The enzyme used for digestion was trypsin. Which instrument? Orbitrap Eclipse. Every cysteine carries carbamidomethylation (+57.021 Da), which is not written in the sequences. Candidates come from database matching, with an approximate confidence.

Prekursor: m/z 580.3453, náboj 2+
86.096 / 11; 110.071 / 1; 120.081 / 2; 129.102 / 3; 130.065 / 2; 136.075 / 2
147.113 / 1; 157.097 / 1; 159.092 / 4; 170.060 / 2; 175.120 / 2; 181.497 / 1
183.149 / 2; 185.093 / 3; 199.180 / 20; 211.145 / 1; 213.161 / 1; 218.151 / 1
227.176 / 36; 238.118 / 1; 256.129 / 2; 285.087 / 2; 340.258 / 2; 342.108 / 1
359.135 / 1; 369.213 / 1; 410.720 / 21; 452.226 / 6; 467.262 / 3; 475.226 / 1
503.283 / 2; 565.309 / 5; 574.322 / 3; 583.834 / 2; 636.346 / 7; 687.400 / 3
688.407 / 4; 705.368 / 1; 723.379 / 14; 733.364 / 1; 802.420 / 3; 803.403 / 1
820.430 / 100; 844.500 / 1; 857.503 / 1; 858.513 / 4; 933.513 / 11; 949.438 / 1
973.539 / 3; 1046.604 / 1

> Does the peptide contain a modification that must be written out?
None.

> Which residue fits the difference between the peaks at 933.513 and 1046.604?
Difference 113.091, in line with leucine or isoleucine (L/I) (residue mass 113.084).

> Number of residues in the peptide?
11 amino acid residues.

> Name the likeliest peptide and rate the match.
1) LLIPSALGYGR | very high, 99%

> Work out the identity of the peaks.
[(175.120, "y1"), (452.226, "y4"), (565.309, "y5"), (636.346, "y6"), (723.379, "y7"), (820.430, "y8"), (410.720, "y8^2"), (933.513, "y9"), (467.262, "y9^2"), (1046.604, "y10"), (227.176, "b2"), (340.258, "b3"), (705.368, "y7-H2O"), (802.420, "y8-H2O"), (803.403, "y8-NH3"), (199.180, "a2"), (157.097, "int PS-CO"), (183.149, "int IP-CO"), (185.093, "int PS"), (211.145, "int IP"), (238.118, "int PSA-H2O"), (256.129, "int PSA"), (369.213, "int IPSA"), (86.096, "immonium L/I"), (136.075, "immonium Y")]

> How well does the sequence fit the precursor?
theoretical_mz=580.3453; error=0.0 ppm.

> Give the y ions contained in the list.
y1, y4, y5, y6, y7, y8, y9 and y10.

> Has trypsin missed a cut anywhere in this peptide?
Missed sites: 0.

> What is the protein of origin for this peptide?
peptidylprolyl isomerase (TGME49_285850, S8F5H8), residues 395 to 405.